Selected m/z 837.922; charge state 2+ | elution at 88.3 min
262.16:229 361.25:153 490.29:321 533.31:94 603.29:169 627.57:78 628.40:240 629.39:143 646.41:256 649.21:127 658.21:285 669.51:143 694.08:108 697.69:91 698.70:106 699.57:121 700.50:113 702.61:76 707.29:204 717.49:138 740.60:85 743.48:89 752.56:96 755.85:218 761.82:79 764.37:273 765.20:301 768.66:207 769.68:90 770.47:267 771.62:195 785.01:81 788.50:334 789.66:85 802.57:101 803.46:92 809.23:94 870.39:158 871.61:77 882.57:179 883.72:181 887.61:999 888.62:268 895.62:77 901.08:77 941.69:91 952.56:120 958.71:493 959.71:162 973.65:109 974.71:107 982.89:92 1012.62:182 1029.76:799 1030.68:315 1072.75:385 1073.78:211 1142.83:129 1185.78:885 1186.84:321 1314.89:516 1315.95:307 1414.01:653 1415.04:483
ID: DMGQTIAAGKVLEVNE, high
Modified residues: none
Elemental formula: C70H119N19O26S
Monoisotopic mass: 1673.8294 Da
Matched intensity: 71%
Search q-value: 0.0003
Observed mass: 1673.829 Da
Assignments:
262.16 229 y2
361.25 153 y3
490.29 321 y4
533.31 94 b5
603.29 169 y5
627.57 78 unassigned
628.40 240 b6-H2O
629.39 143 unassigned
646.41 256 b6
649.21 127 unassigned
658.21 285 b13++
669.51 143 unassigned
694.08 108 unassigned
697.69 91 unassigned
698.70 106 unassigned
699.57 121 b7-H2O
700.50 113 unassigned
702.61 76 y6
707.29 204 unassigned
717.49 138 b7
740.60 85 unassigned
743.48 89 unassigned
752.56 96 unassigned
755.85 218 unassigned
761.82 79 unassigned
764.37 273 unassigned
765.20 301 unassigned
768.66 207 unassigned
769.68 90 unassigned
770.47 267 b8-H2O
771.62 195 unassigned
785.01 81 unassigned
788.50 334 b8
789.66 85 b8 13C
802.57 101 unassigned
803.46 92 unassigned
809.23 94 unassigned
870.39 158 unassigned
871.61 77 unassigned
882.57 179 unassigned
883.72 181 unassigned
887.61 999 y8
888.62 268 y8 13C
895.62 77 unassigned
901.08 77 unassigned
941.69 91 y9-NH3
952.56 120 unassigned
958.71 493 y9
959.71 162 y9 13C
973.65 109 b10
974.71 107 unassigned
982.89 92 unassigned
1012.62 182 y10-NH3
1029.76 799 y10
1030.68 315 y10 13C
1072.75 385 b11
1073.78 211 b11 13C
1142.83 129 y11
1185.78 885 b12
1186.84 321 b12 13C
1314.89 516 b13
1315.95 307 b13 13C
1414.01 653 b14
1415.04 483 b14 13C

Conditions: The sample comes from Haloferax volcanii. Recorded for this sample: material: cytoplasmic extract, nickel affinity eluate; extract: His6-tag co-affinity isolation, tryptic digest. The enzyme used for digestion was trypsin. For these measurements the instrument was LTQ Orbitrap Velos and fragmentation was done by CID. Low-resolution MS/MS; allow 0.5 m/z on fragment masses.